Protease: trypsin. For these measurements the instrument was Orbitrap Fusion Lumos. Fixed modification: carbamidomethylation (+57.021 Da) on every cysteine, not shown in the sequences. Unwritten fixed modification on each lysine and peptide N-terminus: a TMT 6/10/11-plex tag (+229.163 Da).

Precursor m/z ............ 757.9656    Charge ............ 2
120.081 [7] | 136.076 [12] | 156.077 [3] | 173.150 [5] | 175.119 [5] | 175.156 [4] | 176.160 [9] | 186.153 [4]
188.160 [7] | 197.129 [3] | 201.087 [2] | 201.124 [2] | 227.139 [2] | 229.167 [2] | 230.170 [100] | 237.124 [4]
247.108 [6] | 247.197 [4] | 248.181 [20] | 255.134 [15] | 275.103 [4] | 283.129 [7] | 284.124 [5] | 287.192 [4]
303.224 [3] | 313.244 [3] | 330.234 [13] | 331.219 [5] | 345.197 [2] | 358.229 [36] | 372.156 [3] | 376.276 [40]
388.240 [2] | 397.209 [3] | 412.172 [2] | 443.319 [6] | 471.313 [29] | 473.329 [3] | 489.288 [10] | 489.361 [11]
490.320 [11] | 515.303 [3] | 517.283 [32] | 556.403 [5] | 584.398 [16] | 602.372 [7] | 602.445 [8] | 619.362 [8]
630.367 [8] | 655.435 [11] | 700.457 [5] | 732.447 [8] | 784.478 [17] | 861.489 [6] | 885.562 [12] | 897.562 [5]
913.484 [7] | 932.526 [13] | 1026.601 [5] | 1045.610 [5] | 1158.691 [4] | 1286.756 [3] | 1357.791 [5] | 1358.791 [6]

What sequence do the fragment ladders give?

The neutral mass is 1513.917 Da for the 2+ precursor at m/z 757.9656.

y series, reading in from the C-terminus, initial value water plus a proton (19.018):
y1 376.276: +357.258 = K(+229.16)
y2 489.361: +113.085 = L/I
y3 602.445: +113.084 = L/I
y? 885.562: +283.117 = a gap that may be P + W (this step gives no order)
MH+ minus the last y ion: 629.36 = a stretch that the mass alone does not identify

With a proton (1.007) as the starting point, the b ladder from the N-terminus reads:
b1 331.219: +330.212 = T with the terminal +229.16
b2 388.240: +57.021 = G
b3 517.283: +129.043 = E
b4 630.367: +113.084 = L/I
b? 913.484: +283.117 = a gap that may be P + W (this step gives no order)
Interval from the last b ion to the full peptide (MH+ less H2O): 583.43 = a stretch that the mass alone does not identify

Together the steps give TGEL(283.117 Da)LLK, with each open stretch written as its mass. Leu and Ile weigh the same, so both are written L.

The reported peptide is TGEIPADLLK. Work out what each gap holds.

283.117: PAD, 283.117 by calculation
The whole peptide comes to 1513.912 Da, against 1513.917 measured.

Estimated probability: 0.99
Annotation: 376.276 (y1), 489.361 (y2), 602.445 (y3), 885.562 (y6), 331.219 (b1), 388.240 (b2), 517.283 (b3), 630.367 (b4), 913.484 (b7), 303.224 (a1), 489.288 (a3), 602.372 (a4), 284.124 (internal PAD), 397.209 (internal GEIP), 230.170 (cleaved tag)
Further peaks fit a co-eluting peptide: QLIAELENK, charge 2, m/z 758.46; its peaks: 471.313 (b2), 490.320 (y2), 584.398 (b3), 619.362 (y3), 655.435 (b4), 732.447 (y4), 784.478 (b5), 861.489 (y5), 897.562 (b6), 932.526 (y6), 1026.601 (b7), 1045.610 (y7), 1158.691 (y8)